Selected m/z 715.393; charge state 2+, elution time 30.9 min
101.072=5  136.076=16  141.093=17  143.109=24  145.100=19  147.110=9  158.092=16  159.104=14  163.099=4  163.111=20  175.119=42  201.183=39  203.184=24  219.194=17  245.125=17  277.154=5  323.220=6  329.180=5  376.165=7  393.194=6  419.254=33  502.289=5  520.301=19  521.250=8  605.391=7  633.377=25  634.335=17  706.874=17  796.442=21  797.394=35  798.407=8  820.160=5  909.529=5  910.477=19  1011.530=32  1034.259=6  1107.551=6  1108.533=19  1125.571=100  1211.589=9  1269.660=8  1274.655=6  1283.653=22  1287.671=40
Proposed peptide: (itraq8)-NTLYLQMSR
Estimated probability: 99%
Mods: an iTRAQ 8-plex tag on the N-terminus; Formula: C55[13C]7H104N17[15N]O18S; Monoisotopic mass: 1428.7702 Da; Explained intensity: 45%; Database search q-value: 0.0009
Matched peaks:
imm. Q 101.072
imm. Y 136.076
y1-NH3 158.092
y1 175.119
y2-NH3 245.125
int(LY) 277.154
y3-NH3 376.165
y3 393.194
b1 419.254
b2-H2O 502.289
b2 520.301
y4 521.250
a3 605.391
b3 633.377
y5 634.335
prec-NH3^2 706.874
b4 796.442
y6 797.394
b5 909.529
y7 910.477
y8 1011.530

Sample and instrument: The sample: organism: Mus musculus; strain: C57BL/6; material: circulating small extracellular vesicles from blood; extract: ultracentrifugation-purified small extracellular vesicles, tryptic peptides; diet: control diet and high fat diet samples mixed (iTRAQ). Digestion was done with trypsin. Instrument for these spectra: Q Exactive.